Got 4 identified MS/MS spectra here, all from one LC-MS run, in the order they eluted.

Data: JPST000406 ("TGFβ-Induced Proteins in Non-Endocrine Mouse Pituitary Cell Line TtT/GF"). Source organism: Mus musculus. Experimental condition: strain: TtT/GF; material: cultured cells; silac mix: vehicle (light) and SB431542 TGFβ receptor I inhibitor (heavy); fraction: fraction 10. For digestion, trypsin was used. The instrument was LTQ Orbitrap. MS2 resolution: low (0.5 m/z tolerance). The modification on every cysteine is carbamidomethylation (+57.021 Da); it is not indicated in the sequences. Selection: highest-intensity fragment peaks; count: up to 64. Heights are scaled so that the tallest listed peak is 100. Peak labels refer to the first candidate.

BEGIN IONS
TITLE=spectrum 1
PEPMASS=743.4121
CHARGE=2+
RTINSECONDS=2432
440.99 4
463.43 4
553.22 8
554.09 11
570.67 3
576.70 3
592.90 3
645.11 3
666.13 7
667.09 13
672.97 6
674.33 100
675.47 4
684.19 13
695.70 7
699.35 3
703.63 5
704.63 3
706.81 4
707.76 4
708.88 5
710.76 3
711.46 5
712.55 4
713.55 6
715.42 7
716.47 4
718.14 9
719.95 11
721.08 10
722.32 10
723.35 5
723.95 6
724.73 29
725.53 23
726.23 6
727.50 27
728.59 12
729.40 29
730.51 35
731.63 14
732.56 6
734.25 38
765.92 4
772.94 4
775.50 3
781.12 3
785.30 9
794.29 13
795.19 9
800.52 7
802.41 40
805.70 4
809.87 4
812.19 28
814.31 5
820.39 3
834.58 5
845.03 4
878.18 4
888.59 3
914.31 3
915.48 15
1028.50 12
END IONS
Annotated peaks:
y6 674.33
y7 +Q 802.41
y8 +L 915.48
y9 +L 1028.50
b6 684.19
y7-NH3 785.30
b5-H2O 553.22
b5-NH3 554.09
b7-H2O 794.29
precursor-H2O 2+ 734.25
y6 13C 675.47
Top hit: QTEVLLQPNPNAR(+6.02) (high)
Mass error: +3.6 ppm
Backbone bonds with an ion: 4 of 12

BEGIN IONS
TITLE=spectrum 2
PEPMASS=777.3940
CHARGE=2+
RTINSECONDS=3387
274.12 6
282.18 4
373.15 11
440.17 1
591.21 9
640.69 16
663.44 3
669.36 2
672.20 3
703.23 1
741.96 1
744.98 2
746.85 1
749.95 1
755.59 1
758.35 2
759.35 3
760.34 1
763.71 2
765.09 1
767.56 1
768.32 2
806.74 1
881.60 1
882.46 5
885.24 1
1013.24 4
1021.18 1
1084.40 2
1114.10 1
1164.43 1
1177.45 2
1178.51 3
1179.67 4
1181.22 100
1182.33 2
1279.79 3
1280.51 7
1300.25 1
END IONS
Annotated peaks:
y4 440.17
y6 +ND 669.36
y8 +NV 882.46
y9 +M 1013.24
y10 +A 1084.40
y11 +P 1181.22
y11 2+ 591.21
y12 +V 1280.51
y12 2+ 640.69
b2 +LC 274.12
b3 +V 373.15
b6 +PAM 672.20
a7 758.35
y11 13C 1182.33
Top hit: LCVPAMNVNDSVTK(+6.02) (very high)
Mass error: +3.2 ppm
Backbone bonds with an ion: 7 of 13

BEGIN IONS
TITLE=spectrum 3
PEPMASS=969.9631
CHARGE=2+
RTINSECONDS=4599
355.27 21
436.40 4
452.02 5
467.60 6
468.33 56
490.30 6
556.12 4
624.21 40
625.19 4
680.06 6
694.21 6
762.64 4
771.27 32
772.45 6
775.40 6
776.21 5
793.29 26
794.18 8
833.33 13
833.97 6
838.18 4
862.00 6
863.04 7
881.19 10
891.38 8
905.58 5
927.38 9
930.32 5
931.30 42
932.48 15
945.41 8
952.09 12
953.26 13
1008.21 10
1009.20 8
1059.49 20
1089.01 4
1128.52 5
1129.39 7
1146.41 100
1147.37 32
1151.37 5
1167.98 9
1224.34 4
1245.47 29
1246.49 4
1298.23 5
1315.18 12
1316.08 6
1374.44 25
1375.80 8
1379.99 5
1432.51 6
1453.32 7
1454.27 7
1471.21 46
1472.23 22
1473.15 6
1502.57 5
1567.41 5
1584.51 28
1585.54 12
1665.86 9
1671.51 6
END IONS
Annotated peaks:
y3 +SSR(+6.02) 355.27
y4 +L 468.33
y6 +GV 624.21
y7 +F 771.27
y8 +C 931.30
y9 +Q 1059.49
y10 +S 1146.41
y11 +V 1245.47
y12 +E 1374.44
y13 +Q 1502.57
y14 +Y 1665.86
y14 2+ 833.33
b5 694.21
b6 +V 793.29
b8 +SQ 1008.21
b10 +CF 1315.18
b12 +GV 1471.21
b13 +L 1584.51
b14 +S 1671.51
y10-H2O 1128.52
y10-NH3 1129.39
b7-NH3 863.04
b9-NH3 1151.37
b10-NH3 1298.23
b12-H2O 1453.32
b13-NH3 1567.41
y6 13C 625.19
y7 13C 772.45
b6 13C 794.18
y8 13C 932.48
y10 13C 1147.37
y11 13C 1246.49
b10 13C 1316.08
b12 13C 1472.23
b13 13C 1585.54
Top hit: ICYQEVSQCFGVLSSR(+6.02) (very high)
Mass error: +2.3 ppm
Backbone bonds with an ion: 12 of 15

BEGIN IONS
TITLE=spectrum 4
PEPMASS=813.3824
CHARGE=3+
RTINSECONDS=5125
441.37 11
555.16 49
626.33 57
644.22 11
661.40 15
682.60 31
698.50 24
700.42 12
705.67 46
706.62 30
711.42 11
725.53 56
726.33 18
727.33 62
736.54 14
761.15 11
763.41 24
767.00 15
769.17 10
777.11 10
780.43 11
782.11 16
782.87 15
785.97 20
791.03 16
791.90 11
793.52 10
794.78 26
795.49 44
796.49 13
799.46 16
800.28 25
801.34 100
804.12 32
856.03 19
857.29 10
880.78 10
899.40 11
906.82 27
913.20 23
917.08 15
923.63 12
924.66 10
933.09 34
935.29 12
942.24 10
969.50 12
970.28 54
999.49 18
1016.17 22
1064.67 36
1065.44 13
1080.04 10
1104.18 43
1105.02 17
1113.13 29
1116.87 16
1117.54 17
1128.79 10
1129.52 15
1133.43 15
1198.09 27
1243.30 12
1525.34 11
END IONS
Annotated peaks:
y4 555.16
y5 +A 626.33
y6 +T 727.33
y7 +W 913.20
y8 +G 970.28
y9 +Y 1133.43
y11 2+ +ST 661.40
y13 2+ +VT 761.15
b6 644.22
b7 +C 804.12
b8 +I 917.08
b9 +V 1016.17
b10 +T 1117.54
b14 2+ 763.41
b16 2+ +WT 906.82
b17 2+ +A 942.24
b18 2+ +N 999.49
b19 2+ +M 1064.67
b20 2+ +E 1129.52
Top hit: LVSSPCCIVTSTYGWTANMER(+6.02) (very high)
Mass error: +3.4 ppm
Backbone bonds with an ion: 14 of 20